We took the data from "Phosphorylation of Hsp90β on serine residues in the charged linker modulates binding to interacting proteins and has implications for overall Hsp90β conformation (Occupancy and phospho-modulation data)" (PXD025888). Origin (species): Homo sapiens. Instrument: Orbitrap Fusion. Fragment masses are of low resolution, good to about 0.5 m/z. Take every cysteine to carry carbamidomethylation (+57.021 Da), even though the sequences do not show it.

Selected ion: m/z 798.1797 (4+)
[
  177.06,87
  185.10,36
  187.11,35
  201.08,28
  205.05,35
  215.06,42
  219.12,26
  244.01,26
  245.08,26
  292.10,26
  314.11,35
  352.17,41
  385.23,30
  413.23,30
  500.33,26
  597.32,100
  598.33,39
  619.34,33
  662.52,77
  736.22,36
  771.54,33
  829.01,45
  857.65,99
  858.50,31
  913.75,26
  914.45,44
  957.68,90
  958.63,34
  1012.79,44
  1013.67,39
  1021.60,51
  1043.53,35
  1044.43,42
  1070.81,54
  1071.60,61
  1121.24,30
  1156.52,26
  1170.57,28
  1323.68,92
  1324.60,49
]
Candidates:
  GFFATLVDVVVQSLGDAFPELK[Label:13C(6)15N(2)]K[Label:13C(6)15N(2)]DPDMVK[Label:13C(6)15N(2)]: 0.99
Modified residues: a heavy SILAC label on K22, a heavy SILAC label on K23 and a heavy SILAC label on K29; Molecular formula: C128[13C]18H229N27[15N]6O43S; Error: +0.1 ppm; Backbone bonds with an ion: 14 of 28; Neutral mass: 3188.690 Da; Order not shown by the fragments: G1-F2, A4-D8, A17-F18, P19-D24, M27-K29
Identified fragments:
[
  177.06,87 (a2)
  185.10,36 (unassigned)
  187.11,35 (unassigned)
  201.08,28 (unassigned)
  205.05,35 (b2)
  215.06,42 (unassigned)
  219.12,26 (unassigned)
  244.01,26 (unassigned)
  245.08,26 (unassigned)
  292.10,26 (unassigned)
  314.11,35 (unassigned)
  352.17,41 (b3)
  385.23,30 (y3)
  413.23,30 (unassigned)
  500.33,26 (y4)
  597.32,100 (y5)
  598.33,39 (y5+i)
  619.34,33 (unassigned)
  662.52,77 (y11(2+))
  736.22,36 (unassigned)
  771.54,33 (y13(2+))
  829.01,45 (y14(2+))
  857.65,99 (y15(2+))
  858.50,31 (unassigned)
  913.75,26 (unassigned)
  914.45,44 (y16(2+))
  957.68,90 (y17(2+))
  958.63,34 (unassigned)
  1012.79,44 (unassigned)
  1013.67,39 (unassigned)
  1021.60,51 (y18(2+))
  1043.53,35 (unassigned)
  1044.43,42 (unassigned)
  1070.81,54 (y19(2+))
  1071.60,61 (unassigned)
  1121.24,30 (unassigned)
  1156.52,26 (unassigned)
  1170.57,28 (y21(2+))
  1323.68,92 (y11)
  1324.60,49 (y11+i)
]